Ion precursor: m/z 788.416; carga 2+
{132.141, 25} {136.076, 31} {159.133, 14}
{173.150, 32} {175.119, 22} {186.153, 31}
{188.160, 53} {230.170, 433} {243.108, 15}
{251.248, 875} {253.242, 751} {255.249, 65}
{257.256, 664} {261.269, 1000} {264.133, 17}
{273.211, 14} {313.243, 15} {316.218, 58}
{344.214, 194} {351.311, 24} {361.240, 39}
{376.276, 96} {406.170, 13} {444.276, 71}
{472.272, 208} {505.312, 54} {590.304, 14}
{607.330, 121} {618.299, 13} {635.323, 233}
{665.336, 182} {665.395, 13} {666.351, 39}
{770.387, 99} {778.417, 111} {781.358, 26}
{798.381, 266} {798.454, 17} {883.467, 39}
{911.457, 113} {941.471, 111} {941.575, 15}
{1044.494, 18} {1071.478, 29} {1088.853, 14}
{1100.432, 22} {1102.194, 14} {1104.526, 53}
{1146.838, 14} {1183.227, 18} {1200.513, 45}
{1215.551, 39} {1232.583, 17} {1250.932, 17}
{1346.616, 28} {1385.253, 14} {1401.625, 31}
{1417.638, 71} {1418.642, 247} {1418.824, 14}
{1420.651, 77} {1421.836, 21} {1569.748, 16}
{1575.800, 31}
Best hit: [+229.1629]-NQYYIC[+57.0215]EK[+229.1629] 95%
Mods: a TMT 6/10/11-plex tag on the N-terminus, carbamidomethylation on C6 and a TMT 6/10/11-plex tag on K8; Calculated monoisotopic mass: 1574.8169 Da; Intensity explained: 30%; Backbone bonds with an ion: 7 of 7; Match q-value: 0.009; Protein match: C-type lectin superfamily 17 member A (MGAL_10B059487, A0A8B6EA68); Taxon: Mytilus galloprovincialis
Interpreted peaks:
m/z 136.08: Y immonium
m/z 230.17: tag ion
m/z 316.22: a1
m/z 344.21: b1
m/z 376.28: y1
m/z 444.28: a2
m/z 472.27: b2
m/z 505.31: y2
m/z 607.33: a3
m/z 618.30: b3-NH3
m/z 635.32: b3
m/z 665.34: y3
m/z 778.42: y4
m/z 781.36: b4-NH3
m/z 798.38: b4

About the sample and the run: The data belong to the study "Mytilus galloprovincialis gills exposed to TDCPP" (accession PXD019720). The sample is from Mytilus galloprovincialis. The proteins had been digested by trypsin. Tandem mass spectra were obtained on LTQ Orbitrap Elite.